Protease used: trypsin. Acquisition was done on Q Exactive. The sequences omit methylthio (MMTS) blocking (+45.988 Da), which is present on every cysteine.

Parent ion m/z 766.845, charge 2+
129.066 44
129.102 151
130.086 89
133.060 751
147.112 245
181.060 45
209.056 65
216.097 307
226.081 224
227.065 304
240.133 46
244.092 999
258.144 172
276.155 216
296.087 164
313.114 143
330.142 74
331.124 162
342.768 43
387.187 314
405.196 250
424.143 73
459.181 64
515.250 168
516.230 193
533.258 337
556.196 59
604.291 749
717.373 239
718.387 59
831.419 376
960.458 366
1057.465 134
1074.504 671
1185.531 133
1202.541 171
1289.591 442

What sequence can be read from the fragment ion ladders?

Precursor at m/z 766.845 and 2+, hence neutral mass 1531.675 Da.

y ions read from the C-terminal end; the starting point is water plus a proton (19.018):
y1 147.112: +128.094 = K
y2 276.155: +129.043 = E
y3 405.196: +129.041 = E
y4 533.258: +128.062 = Q
y5 604.291: +71.033 = A
y6 717.373: +113.082 = L/I
y7 831.419: +114.046 = N
y8 960.458: +129.039 = E
y9 1074.504: +114.046 = N
y11 1289.591: +215.087 = tentatively N + T, or Q + S, order unknown
Final y -> MH+: 243.09 = tentatively D + Q, or E + N, or G + W, order unknown

b series, read from the N-terminus, starting from a proton (1.007):
b2 244.092: +243.085 = tentatively D + Q, or E + N, or G + W, order unknown
b3 331.124: +87.032 = S
b4 459.181: +128.057 = Q

These singly charged ions give only part of the sequence: [gap 243.085]SQNENLAQEEK. Mass does not tell L from I, so L stands for either.

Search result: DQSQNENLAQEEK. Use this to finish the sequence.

243.085 = DQ (calculated 243.086)
Whole peptide: calculated 1531.675 Da, measured 1531.675.

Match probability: 0.99
Fragment ions: {"129.102": "y1-H2O", "130.086": "y1-NH3", "147.112": "y1", "216.097": "a2", "226.081": "b2-H2O", "227.065": "b2-NH3", "244.092": "b2", "258.144": "y2-H2O", "276.155": "y2", "313.114": "b3-H2O", "330.142": "int SQN", "331.124": "b3", "387.187": "y3-H2O", "405.196": "y3", "459.181": "b4", "515.250": "y4-H2O", "516.230": "y4-NH3", "533.258": "y4", "556.196": "b5-NH3", "604.291": "y5", "717.373": "y6", "831.419": "y7", "960.458": "y8", "1057.465": "y9-NH3", "1074.504": "y9", "1185.531": "y10-NH3", "1289.591": "y11"}